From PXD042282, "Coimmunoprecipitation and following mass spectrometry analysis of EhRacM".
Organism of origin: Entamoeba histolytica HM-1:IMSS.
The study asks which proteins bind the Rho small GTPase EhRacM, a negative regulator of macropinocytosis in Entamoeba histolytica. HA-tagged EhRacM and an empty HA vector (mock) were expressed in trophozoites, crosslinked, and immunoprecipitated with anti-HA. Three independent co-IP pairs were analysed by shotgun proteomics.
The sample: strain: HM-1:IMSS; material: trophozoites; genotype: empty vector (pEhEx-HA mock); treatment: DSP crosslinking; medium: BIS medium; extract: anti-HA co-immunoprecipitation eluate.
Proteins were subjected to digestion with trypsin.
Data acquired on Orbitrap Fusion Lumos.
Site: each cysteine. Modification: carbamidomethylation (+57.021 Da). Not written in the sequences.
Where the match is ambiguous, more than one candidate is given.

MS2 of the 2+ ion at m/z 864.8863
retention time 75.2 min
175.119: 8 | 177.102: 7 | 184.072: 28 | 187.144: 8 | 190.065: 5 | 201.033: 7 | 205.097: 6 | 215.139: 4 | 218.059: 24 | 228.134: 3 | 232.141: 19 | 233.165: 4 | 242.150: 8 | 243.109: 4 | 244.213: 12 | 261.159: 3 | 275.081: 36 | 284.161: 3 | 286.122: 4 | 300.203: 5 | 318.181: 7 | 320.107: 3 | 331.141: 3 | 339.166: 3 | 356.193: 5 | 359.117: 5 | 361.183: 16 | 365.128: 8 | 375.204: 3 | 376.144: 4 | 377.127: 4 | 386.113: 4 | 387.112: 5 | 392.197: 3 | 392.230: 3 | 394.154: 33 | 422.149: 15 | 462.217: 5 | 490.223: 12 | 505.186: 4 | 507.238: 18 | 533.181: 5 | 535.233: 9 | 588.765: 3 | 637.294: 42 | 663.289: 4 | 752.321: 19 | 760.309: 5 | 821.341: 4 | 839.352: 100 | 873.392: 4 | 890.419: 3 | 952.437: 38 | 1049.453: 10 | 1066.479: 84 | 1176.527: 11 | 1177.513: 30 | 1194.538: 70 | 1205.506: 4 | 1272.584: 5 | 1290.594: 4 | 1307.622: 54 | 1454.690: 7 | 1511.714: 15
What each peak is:
175.119  y1
232.141  y2
361.183  y3
490.223  y4
637.294  y5
752.321  y6
839.352  y7
952.437  y8
1066.479  y9
1194.538  y10
1307.622  y11
1454.690  y12
1511.714  y13
218.059  b2
275.081  b3
422.149  b4
535.233  b5
663.289  b6
890.419  b8
821.341  y7-H2O
1049.453  y9-NH3
1176.527  y10-H2O
1177.513  y10-NH3
588.765  y10-H2O^2
1290.594  y11-NH3
760.309  b7-NH3
873.392  b8-NH3
190.065  a2
394.154  a4
507.238  a5
177.102  internal GF-CO
205.097  internal GF
228.134  internal NI
233.165  internal FL-CO
242.150  internal LQ
243.109  internal QN
261.159  internal FL
318.181  internal GFL
356.193  internal LQN
365.128  internal CGF
Possible identities:
- GCGFLQNISDFEEGR - 99%
Chemical formula: C73H109N21O26S
Mass error: +0.4 ppm
Matched intensity: 85%
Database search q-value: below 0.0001
Protein: Uncharacterized protein (EHI_068510, C4LU42)
Location: 360-374
Protein's organism: Entamoeba histolytica
Precursor neutral mass: 1727.758 Da
Residues the ladder does not order: G1-C2